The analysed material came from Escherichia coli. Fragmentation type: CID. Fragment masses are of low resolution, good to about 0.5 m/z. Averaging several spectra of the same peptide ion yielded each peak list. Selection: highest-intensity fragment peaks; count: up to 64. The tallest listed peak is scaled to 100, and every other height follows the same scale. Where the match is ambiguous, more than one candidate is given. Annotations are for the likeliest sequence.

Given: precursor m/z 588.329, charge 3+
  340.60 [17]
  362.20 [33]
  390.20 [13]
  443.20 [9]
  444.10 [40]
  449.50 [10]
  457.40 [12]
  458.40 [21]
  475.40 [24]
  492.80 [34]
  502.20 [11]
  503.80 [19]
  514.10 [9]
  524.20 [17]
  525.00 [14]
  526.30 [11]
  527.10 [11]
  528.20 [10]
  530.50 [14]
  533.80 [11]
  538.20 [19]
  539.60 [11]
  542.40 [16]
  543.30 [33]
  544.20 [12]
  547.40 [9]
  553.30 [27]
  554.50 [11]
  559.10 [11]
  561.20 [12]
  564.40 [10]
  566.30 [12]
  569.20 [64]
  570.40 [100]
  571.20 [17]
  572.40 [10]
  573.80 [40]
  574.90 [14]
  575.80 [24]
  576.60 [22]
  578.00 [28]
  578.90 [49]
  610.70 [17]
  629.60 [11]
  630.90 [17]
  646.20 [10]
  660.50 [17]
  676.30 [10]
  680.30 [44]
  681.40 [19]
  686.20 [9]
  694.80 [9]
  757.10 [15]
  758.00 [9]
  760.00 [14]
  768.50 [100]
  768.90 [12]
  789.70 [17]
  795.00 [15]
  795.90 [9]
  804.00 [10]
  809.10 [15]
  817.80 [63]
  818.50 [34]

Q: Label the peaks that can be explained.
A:
y4: 444.10
y5: 543.30
y6: 680.30
y7(2+): 390.20
y10(2+): 573.80
y11(2+): 630.90
y12(2+): 694.80
y13(2+): 768.50
y14(2+): 817.80
b9(2+): 542.40
b10(2+): 610.70
b11(2+): 660.50
b14(2+): 795.00
b8(2+) or b13(3+): 492.80
y5 iso1: 544.20
y6 iso1: 681.40

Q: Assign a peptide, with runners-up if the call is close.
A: KVFQNTEHVHVVGLR, 0.99

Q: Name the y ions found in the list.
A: y4, y5, y6, y7, y10, y11, y12, y13 and y14.

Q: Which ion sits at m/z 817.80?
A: At m/z 817.80: y14(2+), corresponding to the last 14 residues (VFQNTEHVHVVGLR), charge 2+.

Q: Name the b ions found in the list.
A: b9, b10, b11 and b14.

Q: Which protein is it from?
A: Chromosome partition protein MukB (mukB, P22523), residues 1451 to 1465.